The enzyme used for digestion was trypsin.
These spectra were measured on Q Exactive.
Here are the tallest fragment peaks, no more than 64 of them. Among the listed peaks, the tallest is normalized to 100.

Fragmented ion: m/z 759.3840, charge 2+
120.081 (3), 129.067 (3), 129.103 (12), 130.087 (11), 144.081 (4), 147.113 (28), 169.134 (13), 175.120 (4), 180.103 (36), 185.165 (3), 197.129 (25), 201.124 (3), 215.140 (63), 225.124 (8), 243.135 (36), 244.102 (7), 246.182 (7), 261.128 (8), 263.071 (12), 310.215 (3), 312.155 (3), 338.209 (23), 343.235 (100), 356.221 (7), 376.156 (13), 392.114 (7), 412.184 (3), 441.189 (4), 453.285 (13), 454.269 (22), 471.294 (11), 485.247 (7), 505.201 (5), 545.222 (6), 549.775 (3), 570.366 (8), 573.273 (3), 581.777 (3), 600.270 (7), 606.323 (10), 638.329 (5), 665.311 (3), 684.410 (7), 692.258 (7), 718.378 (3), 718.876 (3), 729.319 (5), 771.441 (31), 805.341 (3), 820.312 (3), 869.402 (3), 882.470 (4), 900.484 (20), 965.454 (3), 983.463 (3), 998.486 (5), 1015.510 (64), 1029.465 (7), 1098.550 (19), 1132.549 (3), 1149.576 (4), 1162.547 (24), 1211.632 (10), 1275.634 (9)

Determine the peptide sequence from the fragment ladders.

Precursor neutral mass is 1516.753 Da (m/z 759.3840, charge state 2+).

y ladder, read from the C-terminal end, beginning with water plus a proton (19.018):
y1 147.113: +128.095 = K
y2 246.182: +99.069 = V
y3 343.235: +97.053 = P
y4 471.294: +128.059 = Q
y5 570.366: +99.072 = V
y6 684.410: +114.044 = N
y7 771.441: +87.031 = S
y8 900.484: +129.043 = E
y9 1015.510: +115.026 = D
y10 1162.547: +147.037 = M(+15.99)
y11 1275.634: +113.087 = L/I
Interval from the last y ion to the full peptide (MH+): 242.13 = possibly E + L/I, or K + N (order not shown)

Stepping through the b ions from the N-terminus, beginning from a proton (1.007):
b2 243.135: +242.128 = possibly E + L/I, or K + N (order not shown)
b3 356.221: +113.086 = L/I

Combined: (242.128 Da)LM(+15.99)DESNVQPVK. These steps give only the mass of each gap. Mass does not tell L from I, so L stands for either.

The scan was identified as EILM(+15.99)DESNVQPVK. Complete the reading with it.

242.128 = EI (calculated 242.127)
Its calculated mass is 1516.744 Da, and the precursor gives 1516.753.

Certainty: 99%
Fragment matches: 147.113 = y1; 246.182 = y2; 343.235 = y3; 471.294 = y4; 570.366 = y5; 684.410 = y6; 771.441 = y7; 900.484 = y8; 1015.510 = y9; 1162.547 = y10; 581.777 = y10^2+; 1275.634 = y11; 243.135 = b2; 356.221 = b3; 129.103 = y1-18; 130.087 = y1-17; 453.285 = y4-18; 454.269 = y4-17; 882.470 = y8-18; 998.486 = y9-17; 1098.550 = y10-64; 549.775 = y10-64^2+; 1211.632 = y11-64; 225.124 = b2-18; 338.209 = b3-18; 485.247 = b4-18; 600.270 = b5-18; 729.319 = b6-18; 1029.465 = b9-18; 215.140 = a2; 169.134 = int(PV-28); 197.129 = int(PV); 261.128 = int(LM(+15.99)); 263.071 = int(M(+15.99)D); 376.156 = int(LM(+15.99)D); 392.114 = int(M(+15.99)DE); 505.201 = int(LM(+15.99)DE)